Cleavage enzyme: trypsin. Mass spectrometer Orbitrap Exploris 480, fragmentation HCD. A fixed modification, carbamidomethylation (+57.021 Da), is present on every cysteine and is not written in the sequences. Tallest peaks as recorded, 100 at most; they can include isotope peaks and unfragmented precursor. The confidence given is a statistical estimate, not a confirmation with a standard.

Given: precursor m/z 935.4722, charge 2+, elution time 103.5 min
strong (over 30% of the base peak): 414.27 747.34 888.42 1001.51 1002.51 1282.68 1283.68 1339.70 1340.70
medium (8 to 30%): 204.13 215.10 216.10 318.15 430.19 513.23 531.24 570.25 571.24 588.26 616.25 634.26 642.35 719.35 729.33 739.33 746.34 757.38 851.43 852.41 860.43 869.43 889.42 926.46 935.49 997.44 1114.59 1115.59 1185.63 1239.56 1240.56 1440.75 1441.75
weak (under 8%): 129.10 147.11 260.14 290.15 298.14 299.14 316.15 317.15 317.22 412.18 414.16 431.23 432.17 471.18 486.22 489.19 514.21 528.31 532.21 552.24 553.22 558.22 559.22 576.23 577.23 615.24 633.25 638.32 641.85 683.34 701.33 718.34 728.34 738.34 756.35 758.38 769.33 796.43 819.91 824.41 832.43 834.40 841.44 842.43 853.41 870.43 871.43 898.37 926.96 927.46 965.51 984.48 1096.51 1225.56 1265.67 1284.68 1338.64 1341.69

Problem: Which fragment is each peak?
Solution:
mz,ion
1001.51,y9
1282.68,y12
1339.70,y13
888.42,y8
1340.70,y13 13C
1283.68,y12 13C
1002.51,y9 13C
414.27,y4
1114.59,y10
757.38,y7
204.13,y2
1440.75,y14
852.41,b9-17
531.24,b5
642.35,y6
216.10,internal-TN
570.25,b6-18
513.23,b5-18
889.42,y8 13C
1115.59,y10 13C
588.26,b6
739.33,b8-17
1441.75,y14 13C
869.43,b9
215.10,b2
851.43,b9-18
571.24,b6-17
926.46,prec-18^2+
430.19,b4
1185.63,y11
756.35,b8
412.18,b4-18
738.34,b8-18
514.21,b5-17
147.11,y1
758.38,y7 13C
926.96,prec-18^2+ 13C
528.31,y5
316.15,b3
853.41,b9-17 13C
432.17,internal-DTNT
641.85,y12^2+
870.43,b9 13C
984.48,y9-17
1284.68,y12 13C2
129.10,y1-18
317.22,y3
298.14,b3-18
871.43,b9 13C2
819.91,y16-17^2+
841.44,a9

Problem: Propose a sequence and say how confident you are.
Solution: VDTNTGPAILMDNNPLGK - 99%

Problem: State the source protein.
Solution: Glutathione S-transferase (RL1590, Q1MIX5, Rhizobium johnstonii), residues 31 to 48.

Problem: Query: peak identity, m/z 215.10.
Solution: Assignment for m/z 215.10: b2, i.e. the first 2 residues (VD), charge 1+.